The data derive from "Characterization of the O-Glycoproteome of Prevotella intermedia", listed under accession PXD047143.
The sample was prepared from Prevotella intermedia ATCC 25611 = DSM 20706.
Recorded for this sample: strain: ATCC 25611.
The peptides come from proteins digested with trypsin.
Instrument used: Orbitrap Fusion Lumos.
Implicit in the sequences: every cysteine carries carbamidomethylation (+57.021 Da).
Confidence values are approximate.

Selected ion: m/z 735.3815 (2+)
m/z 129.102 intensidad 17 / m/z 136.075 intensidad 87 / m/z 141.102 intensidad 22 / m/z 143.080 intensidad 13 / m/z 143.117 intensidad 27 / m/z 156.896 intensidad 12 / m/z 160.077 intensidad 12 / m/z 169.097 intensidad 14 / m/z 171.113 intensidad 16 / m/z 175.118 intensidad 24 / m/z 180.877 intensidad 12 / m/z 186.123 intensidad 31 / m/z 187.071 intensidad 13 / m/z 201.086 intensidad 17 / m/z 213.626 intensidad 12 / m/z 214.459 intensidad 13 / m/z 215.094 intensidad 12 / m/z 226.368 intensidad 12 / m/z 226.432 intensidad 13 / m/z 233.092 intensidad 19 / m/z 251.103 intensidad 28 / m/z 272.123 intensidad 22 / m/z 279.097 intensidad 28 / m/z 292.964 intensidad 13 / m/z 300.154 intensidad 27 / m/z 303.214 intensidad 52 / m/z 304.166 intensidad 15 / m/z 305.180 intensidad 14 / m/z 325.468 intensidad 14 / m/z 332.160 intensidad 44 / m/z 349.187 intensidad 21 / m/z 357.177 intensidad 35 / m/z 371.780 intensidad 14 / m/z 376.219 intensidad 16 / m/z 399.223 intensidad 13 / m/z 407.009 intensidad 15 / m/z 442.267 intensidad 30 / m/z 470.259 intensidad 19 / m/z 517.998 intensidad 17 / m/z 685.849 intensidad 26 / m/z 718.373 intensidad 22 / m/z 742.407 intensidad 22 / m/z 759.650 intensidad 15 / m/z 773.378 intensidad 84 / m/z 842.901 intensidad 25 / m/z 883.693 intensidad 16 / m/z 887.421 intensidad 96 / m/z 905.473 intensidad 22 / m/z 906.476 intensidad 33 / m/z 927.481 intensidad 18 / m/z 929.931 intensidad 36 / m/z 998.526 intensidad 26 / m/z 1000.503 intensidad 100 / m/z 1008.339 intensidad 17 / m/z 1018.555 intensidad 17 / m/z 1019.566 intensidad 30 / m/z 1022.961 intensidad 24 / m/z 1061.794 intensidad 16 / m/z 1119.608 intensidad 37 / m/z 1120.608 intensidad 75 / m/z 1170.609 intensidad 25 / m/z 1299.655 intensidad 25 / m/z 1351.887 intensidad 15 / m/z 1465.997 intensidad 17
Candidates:
1. VAEGIINPEEDKR	confident
Calculated monoisotopic mass: 1468.7522 Da; Backbone bonds with an ion: 9 of 12; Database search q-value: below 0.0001
Annotated peaks: 1000.503 -> y8+, 887.421 -> y7+, 773.378 -> y6+, 303.214 -> y2+, 357.177 -> b4+, 442.267 -> a5+, 300.154 -> b3+, 143.117 -> a2+, 685.849 -> y12++, 1170.609 -> y10+, 1299.655 -> y11+, 175.118 -> y1+, 905.473 -> b9-H2O+, 470.259 -> b5+, 171.113 -> b2+